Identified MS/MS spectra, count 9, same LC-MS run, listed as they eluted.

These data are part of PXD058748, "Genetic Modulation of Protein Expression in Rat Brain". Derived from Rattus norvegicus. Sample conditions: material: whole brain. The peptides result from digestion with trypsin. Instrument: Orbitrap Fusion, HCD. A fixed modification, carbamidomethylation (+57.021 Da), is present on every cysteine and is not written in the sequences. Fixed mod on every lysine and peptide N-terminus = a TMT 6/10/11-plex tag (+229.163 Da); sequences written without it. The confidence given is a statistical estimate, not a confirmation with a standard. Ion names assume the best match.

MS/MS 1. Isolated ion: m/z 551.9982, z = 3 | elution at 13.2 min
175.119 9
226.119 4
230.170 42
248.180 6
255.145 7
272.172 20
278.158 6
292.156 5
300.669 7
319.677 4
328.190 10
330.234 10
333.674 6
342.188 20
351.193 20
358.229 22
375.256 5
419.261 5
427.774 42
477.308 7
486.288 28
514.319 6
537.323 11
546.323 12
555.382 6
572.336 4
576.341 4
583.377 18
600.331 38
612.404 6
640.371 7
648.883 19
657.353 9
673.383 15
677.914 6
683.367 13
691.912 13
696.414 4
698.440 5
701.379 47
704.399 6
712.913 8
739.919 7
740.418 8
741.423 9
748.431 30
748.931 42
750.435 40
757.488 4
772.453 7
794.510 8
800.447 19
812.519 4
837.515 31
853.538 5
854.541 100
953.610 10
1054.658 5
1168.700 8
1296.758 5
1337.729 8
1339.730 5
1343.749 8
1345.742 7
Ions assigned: 175.119 [y1 +R] | 272.172 [y2 +P] | 757.488 [y4 +QK] | 854.541 [y5 +P] | 427.774 [y5^2+] | 953.610 [y6 +V] | 477.308 [y6^2+] | 1054.658 [y7 +T] | 1168.700 [y8 +N] | 1296.758 [y9 +Q] | 648.883 [y9^2+] | 358.229 [b1 +Q] | 486.288 [b2 +Q] | 600.331 [b3 +N] | 701.379 [b4 +T] | 800.447 [b5 +V] | 691.912 [b8^2+ +PQK] | 255.145 [y2-NH3] | 612.404 [y3-NH3] | 837.515 [y5-NH3] | 419.261 [y5-NH3^2+] | 576.341 [y8-NH3^2+] | 640.371 [y9-NH3^2+] | 683.367 [b4-H2O] | 330.234 [a1] | 572.336 [a3] | 673.383 [a4] | 772.453 [a5] | 546.323 [parent-NH3^3+] | 226.119 [internal-PQ] | 583.377 [internal-PQK] | 230.170 [cleaved tag]
Best match: QQNTVPQKPR
Certainty: 99%
Other possibilities: none
Molecular formula: C66[13C]8H126N20[15N]2O20; Explained intensity: 64%; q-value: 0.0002; Protein match: Polymerase delta-interacting protein 3 (Poldip3, A6HT84)

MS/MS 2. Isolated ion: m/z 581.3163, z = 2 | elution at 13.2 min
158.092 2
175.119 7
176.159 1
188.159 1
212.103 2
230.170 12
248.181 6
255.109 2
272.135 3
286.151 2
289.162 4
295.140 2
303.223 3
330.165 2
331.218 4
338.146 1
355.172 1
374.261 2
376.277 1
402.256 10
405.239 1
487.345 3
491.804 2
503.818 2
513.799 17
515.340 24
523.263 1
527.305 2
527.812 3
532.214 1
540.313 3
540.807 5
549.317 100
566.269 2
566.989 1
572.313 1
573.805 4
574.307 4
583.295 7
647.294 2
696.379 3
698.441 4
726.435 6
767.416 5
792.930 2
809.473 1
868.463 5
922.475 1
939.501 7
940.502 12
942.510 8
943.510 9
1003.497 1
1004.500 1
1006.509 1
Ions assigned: 175.119 [y1 +R] | 289.162 [y2 +N] | 647.294 [y5 +PNM[+15.9949]] | 331.218 [b1 +T] | 402.256 [b2 +A] | 515.340 [b3 +L] | 726.435 [b5 +PN] | 158.092 [y1-NH3] | 272.135 [y2-NH3] | 583.295 [y5-CH4SO] | 696.379 [y6-CH4SO] | 767.416 [y7-CH4SO] | 809.473 [b6-CH4SO] | 303.223 [a1] | 374.261 [a2] | 487.345 [a3] | 698.441 [a5] | 549.317 [parent-CH4SO^2+] | 572.313 [parent-H2O^2+] | 230.170 [cleaved tag]
Best match: TALPNM[+15.9949]NR
Certainty: 99%
Other possibilities: none
Molecular formula: C45[13C]4H85N14[15N]O15S; Explained intensity: 63%; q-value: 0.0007; Protein match: Cadherin 10 (Cdh10, F1LR98)

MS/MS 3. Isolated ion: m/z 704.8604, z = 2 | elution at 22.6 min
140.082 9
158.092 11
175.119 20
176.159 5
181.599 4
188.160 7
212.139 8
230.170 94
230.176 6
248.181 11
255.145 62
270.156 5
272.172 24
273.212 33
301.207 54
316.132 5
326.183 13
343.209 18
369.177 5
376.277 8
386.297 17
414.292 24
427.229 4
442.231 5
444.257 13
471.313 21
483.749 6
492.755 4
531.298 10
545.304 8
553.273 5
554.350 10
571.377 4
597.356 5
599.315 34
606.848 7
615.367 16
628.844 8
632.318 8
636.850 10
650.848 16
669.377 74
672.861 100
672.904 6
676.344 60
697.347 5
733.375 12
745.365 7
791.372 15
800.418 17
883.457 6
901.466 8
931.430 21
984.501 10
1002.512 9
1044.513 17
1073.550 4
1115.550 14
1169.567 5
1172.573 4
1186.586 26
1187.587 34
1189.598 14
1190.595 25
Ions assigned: 175.119 [y1 +R] | 272.172 [y2 +P] | 343.209 [y3 +A] | 444.257 [y4 +T] | 545.304 [y5 +T] | 676.344 [y6 +M] | 791.372 [y7 +D] | 301.207 [b1 +A] | 414.292 [b2 +L] | 471.313 [b3 +G] | 733.375 [b5 +M[+15.9949]D] | 158.092 [y1-NH3] | 255.145 [y2-NH3] | 326.183 [y3-NH3] | 427.229 [y4-NH3] | 931.430 [y9-CH4SO] | 1044.513 [y10-CH4SO] | 554.350 [b4-CH4SO] | 669.377 [b5-CH4SO] | 800.418 [b6-CH4SO] | 901.466 [b7-CH4SO] | 1002.512 [b8-CH4SO] | 1073.550 [b9-CH4SO] | 273.212 [a1] | 386.297 [a2] | 672.861 [parent-CH4SO^2+] | 230.170 [cleaved tag]
Best match: ALGM[+15.9949]DMTTAPR
Certainty: 99%
Other possibilities: none
Molecular formula: C55[13C]4H102N15[15N]O19S2; Explained intensity: 68%; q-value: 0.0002; Protein match: Protein bassoon (Bsn, O88778)

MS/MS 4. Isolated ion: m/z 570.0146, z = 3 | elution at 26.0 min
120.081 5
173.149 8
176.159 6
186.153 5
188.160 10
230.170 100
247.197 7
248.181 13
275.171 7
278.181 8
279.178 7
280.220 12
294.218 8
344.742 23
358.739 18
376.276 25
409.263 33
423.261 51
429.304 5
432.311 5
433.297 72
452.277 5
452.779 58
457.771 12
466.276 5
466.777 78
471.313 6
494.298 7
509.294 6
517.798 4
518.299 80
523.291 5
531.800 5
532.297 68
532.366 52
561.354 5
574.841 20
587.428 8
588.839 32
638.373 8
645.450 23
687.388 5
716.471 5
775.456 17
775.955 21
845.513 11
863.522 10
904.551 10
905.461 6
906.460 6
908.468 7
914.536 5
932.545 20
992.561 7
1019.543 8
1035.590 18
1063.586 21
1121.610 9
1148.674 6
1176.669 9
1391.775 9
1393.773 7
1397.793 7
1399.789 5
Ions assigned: 376.276 [y1 +K] | 433.297 [y2 +G] | 532.366 [y3 +V] | 645.450 [y4 +L] | 863.522 [y6 +SM] | 992.561 [y7 +E] | 1121.610 [y8 +E] | 587.428 [b1 +K] | 294.218 [b1^2+] | 716.471 [b2 +E] | 358.739 [b2^2+] | 845.513 [b3 +E] | 423.261 [b3^2+] | 932.545 [b4 +S] | 466.777 [b4^2+] | 1063.586 [b5 +M] | 532.297 [b5^2+] | 1176.669 [b6 +L] | 588.839 [b6^2+] | 638.373 [b7^2+ +V] | 914.536 [b4-H2O] | 457.771 [b4-H2O^2+] | 523.291 [b5-H2O^2+] | 904.551 [a4] | 1035.590 [a5] | 1148.674 [a6] | 230.170 [cleaved tag]
Best match: KEESMLVGK
Certainty: 99%
Other possibilities: none
Molecular formula: C67[13C]12H137N14[15N]3O21S; Explained intensity: 60%; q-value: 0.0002; Protein match: G protein-regulated inducer of neurite outgrowth 1 (Gprin1, A0A8I6AJM0)

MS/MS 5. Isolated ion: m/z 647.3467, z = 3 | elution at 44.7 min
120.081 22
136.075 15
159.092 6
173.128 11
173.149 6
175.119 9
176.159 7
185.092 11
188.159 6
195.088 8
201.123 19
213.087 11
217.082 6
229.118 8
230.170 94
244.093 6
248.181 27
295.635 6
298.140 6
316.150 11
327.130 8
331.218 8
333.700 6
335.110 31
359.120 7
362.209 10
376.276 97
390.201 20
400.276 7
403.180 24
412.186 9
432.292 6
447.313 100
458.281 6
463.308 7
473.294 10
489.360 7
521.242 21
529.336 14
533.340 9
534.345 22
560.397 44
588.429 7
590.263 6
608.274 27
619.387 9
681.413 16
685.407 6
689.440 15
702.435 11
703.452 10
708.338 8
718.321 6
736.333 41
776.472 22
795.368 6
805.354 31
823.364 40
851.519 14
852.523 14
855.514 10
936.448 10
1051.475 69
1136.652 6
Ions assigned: 376.276 [y1 +K] | 447.313 [y2 +A] | 560.397 [y3 +L] | 689.440 [y4 +E] | 776.472 [y5 +S] | 390.201 [b1 +C] | 521.242 [b2 +M] | 608.274 [b3 +S] | 736.333 [b4 +Q] | 823.364 [b5 +S] | 936.448 [b6 +L] | 1051.475 [b7 +D] | 590.263 [b3-H2O] | 718.321 [b4-H2O] | 805.354 [b5-H2O] | 362.209 [a1] | 708.338 [a4] | 795.368 [a5] | 173.128 [internal-SL-CO] | 201.123 [internal-SL] | 217.082 [internal-SE] | 229.118 [internal-LD] | 298.140 [internal-SLD-H2O] | 316.150 [internal-SLD] | 230.170 [cleaved tag]
Best match: CMSQSLDLSELAK
Certainty: 99%
Other possibilities: none
Molecular formula: C76[13C]8H144N18[15N]2O27S2; Explained intensity: 63%; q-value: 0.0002; Protein match: ARF GTPase-activating protein GIT1 (Git1, Q9Z272)

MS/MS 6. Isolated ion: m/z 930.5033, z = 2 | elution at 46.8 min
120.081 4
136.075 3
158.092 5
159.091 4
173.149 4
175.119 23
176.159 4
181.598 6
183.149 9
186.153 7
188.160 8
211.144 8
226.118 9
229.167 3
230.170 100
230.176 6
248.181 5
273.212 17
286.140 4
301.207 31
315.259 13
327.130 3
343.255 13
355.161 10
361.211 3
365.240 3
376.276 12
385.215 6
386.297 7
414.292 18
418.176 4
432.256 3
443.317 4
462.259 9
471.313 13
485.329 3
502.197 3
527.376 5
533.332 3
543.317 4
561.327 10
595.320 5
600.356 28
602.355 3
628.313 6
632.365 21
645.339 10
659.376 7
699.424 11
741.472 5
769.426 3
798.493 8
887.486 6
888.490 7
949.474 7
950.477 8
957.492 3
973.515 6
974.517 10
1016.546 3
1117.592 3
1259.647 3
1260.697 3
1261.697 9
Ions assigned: 175.119 [y1 +R] | 645.339 [y5] | 973.515 [y8 +QTV] | 343.255 [b1 +I] | 471.313 [b2 +Q] | 602.355 [b3 +M] | 659.376 [b4 +G] | 887.486 [b6 +ID] | 158.092 [y1-NH3] | 418.176 [y3-NH3] | 628.313 [y5-NH3] | 315.259 [a1] | 443.317 [a2] | 230.170 [cleaved tag]
Best match: IQMGIDQTVPLMER
Certainty: 99%
Other possibilities: none
Molecular formula: C77[13C]4H139N20[15N]O24S2; Explained intensity: 36%; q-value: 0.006; Protein match: BLOC-1-related complex subunit 5 (Borcs5, F7EXS9)

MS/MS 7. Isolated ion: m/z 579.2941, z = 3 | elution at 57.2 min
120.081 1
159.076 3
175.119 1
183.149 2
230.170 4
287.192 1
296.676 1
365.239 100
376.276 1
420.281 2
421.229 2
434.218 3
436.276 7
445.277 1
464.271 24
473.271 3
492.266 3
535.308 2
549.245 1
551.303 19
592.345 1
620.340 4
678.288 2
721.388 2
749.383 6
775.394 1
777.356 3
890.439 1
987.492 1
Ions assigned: 175.119 [y1 +R] | 434.218 [y3 +MQ] | 549.245 [y4 +D] | 678.288 [y5 +E] | 777.356 [y6 +V] | 890.439 [y7 +L] | 987.492 [y8 +P] | 287.192 [b1 +G] | 473.271 [b2 +W] | 620.340 [b3 +F] | 749.383 [b4 +E] | 445.277 [a2] | 592.345 [a3] | 721.388 [a4] | 120.081 [imm. F] | 230.170 [cleaved tag]
Best match: GWFEPLVEDMQR
Certainty: 90%
Other possibilities: none
Molecular formula: C76[13C]4H119N18[15N]O22S; Explained intensity: 18%; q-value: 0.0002

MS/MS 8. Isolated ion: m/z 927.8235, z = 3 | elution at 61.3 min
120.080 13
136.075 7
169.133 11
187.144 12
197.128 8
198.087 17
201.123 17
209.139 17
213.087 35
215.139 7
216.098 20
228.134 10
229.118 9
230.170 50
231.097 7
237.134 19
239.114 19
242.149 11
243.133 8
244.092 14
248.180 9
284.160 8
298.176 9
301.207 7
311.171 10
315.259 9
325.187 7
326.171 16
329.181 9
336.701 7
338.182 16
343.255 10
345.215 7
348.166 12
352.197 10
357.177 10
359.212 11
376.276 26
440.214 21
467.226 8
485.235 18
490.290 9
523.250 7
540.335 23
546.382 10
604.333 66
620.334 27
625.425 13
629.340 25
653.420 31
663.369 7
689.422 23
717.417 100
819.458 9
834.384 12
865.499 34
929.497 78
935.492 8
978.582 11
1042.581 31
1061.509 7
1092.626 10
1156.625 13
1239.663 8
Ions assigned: 485.235 [y4] | 343.255 [b1 +L] | 490.290 [b2 +M[+15.9949]] | 604.333 [b3 +N] | 717.417 [b4 +L] | 929.497 [b6 +PD] | 1042.581 [b7 +I] | 1156.625 [b8 +N] | 231.097 [y2-H2O] | 467.226 [y4-H2O] | 540.335 [b3-CH4SO] | 653.420 [b4-CH4SO] | 865.499 [b6-CH4SO] | 978.582 [b7-CH4SO] | 1092.626 [b8-CH4SO] | 1239.663 [b9-H2O] | 315.259 [a1] | 689.422 [a4] | 228.134 [internal-VAG] | 244.092 [internal-AGD] | 311.171 [internal-INT-H2O] | 325.187 [internal-NLP] | 326.171 [internal-LPD] | 329.181 [internal-INT] | 338.182 [internal-THV] | 352.197 [internal-LTH] | 357.177 [internal-DIQ] | 440.214 [internal-NLPD] | 230.170 [cleaved tag]
Best match: LM[+15.9949]NLPDINTLEVAGDIQLTHVET
Certainty: 90%
Other possibilities: none
Molecular formula: C118[13C]4H202N29[15N]O41S; Explained intensity: 59%; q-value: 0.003; Protein match: Galectin-5 (Lgals5, P47967)

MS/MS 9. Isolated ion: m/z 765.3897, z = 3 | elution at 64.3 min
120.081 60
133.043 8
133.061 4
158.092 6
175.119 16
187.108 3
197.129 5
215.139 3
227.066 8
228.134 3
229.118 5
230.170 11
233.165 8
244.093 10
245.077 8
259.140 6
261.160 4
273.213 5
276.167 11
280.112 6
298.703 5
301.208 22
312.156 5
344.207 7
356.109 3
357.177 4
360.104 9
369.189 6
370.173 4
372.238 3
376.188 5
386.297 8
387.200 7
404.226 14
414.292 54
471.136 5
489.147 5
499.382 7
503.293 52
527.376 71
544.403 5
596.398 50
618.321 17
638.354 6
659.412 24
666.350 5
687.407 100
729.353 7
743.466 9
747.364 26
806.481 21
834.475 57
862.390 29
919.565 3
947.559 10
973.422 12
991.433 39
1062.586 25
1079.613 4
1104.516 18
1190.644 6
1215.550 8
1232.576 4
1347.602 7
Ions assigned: 175.119 [y1 +R] | 276.167 [y2 +T] | 404.226 [y3 +Q] | 503.293 [y4 +V] | 618.321 [y5 +D] | 747.364 [y6 +E] | 862.390 [y7 +D] | 991.433 [y8 +E] | 1104.516 [y9 +L] | 1232.576 [y10 +Q] | 1347.602 [y11 +D] | 301.208 [b1 +A] | 414.292 [b2 +L] | 527.376 [b3 +L] | 687.407 [b4 +C] | 834.475 [b5 +F] | 947.559 [b6 +L] | 1062.586 [b7 +D] | 1190.644 [b8 +Q] | 158.092 [y1-NH3] | 259.140 [y2-NH3] | 387.200 [y3-NH3] | 729.353 [y6-H2O] | 973.422 [y8-H2O] | 1215.550 [y10-NH3] | 273.213 [a1] | 386.297 [a2] | 499.382 [a3] | 659.412 [a4] | 806.481 [a5] | 919.565 [a6] | 227.066 [internal-ED-H2O] | 228.134 [internal-VQ] | 229.118 [internal-LD] | 233.165 [internal-FL-CO] | 244.093 [internal-DQ] | 245.077 [internal-ED] | 261.160 [internal-FL] | 357.177 [internal-LDQ] | 360.104 [internal-DED] | 376.188 [internal-FLD] | 489.147 [internal-EDED] | 120.081 [imm. F] | 133.043 [imm. C(cam)] | 230.170 [cleaved tag]
Best match: ALLCFLDQLEDEDVQTR
Certainty: 99%
Other possibilities: none
Molecular formula: C96[13C]4H161N24[15N]O34S; Explained intensity: 86%; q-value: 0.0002; Protein match: Rho family-interacting cell polarization regulator 1 (Ripor1, Q4FZU8)